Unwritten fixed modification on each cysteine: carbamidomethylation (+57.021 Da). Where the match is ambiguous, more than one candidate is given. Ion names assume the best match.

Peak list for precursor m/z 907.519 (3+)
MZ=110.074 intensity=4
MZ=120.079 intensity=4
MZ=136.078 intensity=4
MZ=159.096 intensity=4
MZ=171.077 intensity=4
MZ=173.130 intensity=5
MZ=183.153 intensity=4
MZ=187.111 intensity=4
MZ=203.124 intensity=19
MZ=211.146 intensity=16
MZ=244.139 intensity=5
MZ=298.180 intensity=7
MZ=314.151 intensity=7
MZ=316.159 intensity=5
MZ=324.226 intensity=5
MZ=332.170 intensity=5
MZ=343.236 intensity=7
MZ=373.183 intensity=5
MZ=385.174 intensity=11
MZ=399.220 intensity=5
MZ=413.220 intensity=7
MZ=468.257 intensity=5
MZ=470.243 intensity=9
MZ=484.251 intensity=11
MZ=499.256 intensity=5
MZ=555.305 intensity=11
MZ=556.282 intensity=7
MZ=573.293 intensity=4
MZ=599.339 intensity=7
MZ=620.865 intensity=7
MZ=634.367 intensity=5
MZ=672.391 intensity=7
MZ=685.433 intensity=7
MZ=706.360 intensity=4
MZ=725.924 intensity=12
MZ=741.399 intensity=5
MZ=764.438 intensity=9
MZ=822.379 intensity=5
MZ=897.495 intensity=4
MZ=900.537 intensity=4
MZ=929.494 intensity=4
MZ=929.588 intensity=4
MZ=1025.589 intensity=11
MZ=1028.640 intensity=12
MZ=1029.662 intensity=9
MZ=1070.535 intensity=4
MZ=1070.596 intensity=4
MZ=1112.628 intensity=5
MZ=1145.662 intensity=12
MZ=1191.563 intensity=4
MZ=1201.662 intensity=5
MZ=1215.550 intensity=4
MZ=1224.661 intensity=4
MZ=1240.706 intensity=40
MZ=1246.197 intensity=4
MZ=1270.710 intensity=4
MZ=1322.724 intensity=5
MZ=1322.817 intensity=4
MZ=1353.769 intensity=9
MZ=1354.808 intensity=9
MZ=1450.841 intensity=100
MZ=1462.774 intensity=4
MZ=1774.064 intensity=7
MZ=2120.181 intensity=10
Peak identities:
y6+	685.433
y9+	1028.640
y11+	1240.706
y11++	620.865
y12+	1353.769
y13+	1450.841
y13++	725.924
y16+	1774.064
y20+	2120.181
y22++	1145.662
b3+	332.170
b13+	1270.710
b3-H2O+	314.151
b4-H2O+	413.220
b5-H2O+	470.243
b8-H2O+	741.399
b10-H2O+	929.494
a2+	203.124
internal PIL	324.226
internal TSPI	399.220
internal PDVML	556.282
Peptide: MVTVGIASTSPILPLPDVMLLARPTK, probability 90%
PTMs: none
Molecular formula: C123H214N30O34S2
Bond coverage: 9 of 25
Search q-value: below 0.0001
Precursor neutral mass: 2719.535 Da

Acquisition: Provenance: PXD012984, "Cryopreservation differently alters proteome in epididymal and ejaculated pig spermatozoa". Taxon: Sus scrofa domesticus. The study compares the proteome of fresh and frozen-thawed boar spermatozoa taken from the cauda epididymis and from the ejaculate of the same boars, which differ in how well they survive freezing. Four sperm sources (fresh and frozen-thawed, epididymal and ejaculated) were quantified by SWATH with three technical replicates each. Recorded for this sample: material: spermatozoa. Digestion of the proteins employed trypsin. Acquisition instrument: TripleTOF 5600.